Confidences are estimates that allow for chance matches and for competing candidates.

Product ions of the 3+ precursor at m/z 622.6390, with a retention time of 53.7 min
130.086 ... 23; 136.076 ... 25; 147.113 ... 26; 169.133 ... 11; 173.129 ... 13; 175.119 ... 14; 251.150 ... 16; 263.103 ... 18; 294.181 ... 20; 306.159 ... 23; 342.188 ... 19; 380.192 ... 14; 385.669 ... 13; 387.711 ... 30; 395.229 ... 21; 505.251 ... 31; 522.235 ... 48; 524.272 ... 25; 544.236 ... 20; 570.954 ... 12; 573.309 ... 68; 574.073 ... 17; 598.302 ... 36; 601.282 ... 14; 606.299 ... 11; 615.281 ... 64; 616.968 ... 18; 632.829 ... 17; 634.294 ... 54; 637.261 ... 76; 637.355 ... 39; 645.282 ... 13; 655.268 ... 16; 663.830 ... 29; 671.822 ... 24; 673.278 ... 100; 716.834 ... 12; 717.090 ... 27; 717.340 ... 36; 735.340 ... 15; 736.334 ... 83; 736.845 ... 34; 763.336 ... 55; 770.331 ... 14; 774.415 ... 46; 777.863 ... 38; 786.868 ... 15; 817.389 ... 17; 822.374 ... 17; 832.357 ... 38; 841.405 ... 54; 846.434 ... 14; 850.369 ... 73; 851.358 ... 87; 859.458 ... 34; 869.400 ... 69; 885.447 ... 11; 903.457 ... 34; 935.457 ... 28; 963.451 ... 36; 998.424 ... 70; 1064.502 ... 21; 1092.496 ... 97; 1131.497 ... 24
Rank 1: KAYATITNNC(+47.98)TKNTFK
Assignment confidence: 30%
Observed mass: 1864.895 Da
Labelled peaks: y1 (147.113) | y2 (294.181) | y3 (395.229) | y5 (637.355) | y12²⁺ (716.834) | y15²⁺ (869.400) | b11²⁺ (615.281) | b13²⁺ (736.334) | b14²⁺ (786.868) | y1-NH3 (130.086) | b8-NH3 (846.434) | b14-H2O²⁺ (777.863) | precursor-NH3³⁺ (616.968) | imm. Y (136.076)

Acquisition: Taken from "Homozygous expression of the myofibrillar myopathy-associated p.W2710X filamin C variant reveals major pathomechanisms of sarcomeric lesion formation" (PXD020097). The sample was obtained from Mus musculus. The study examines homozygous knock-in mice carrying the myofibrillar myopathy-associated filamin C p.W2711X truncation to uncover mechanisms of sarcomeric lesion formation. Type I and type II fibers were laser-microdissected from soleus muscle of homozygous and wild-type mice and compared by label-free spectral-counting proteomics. Conditions of this sample: material: soleus muscle fiber sarcoplasm, laser-microdissected; extract: tryptic digest. Cleavage enzyme: trypsin. For these measurements the instrument was Q Exactive.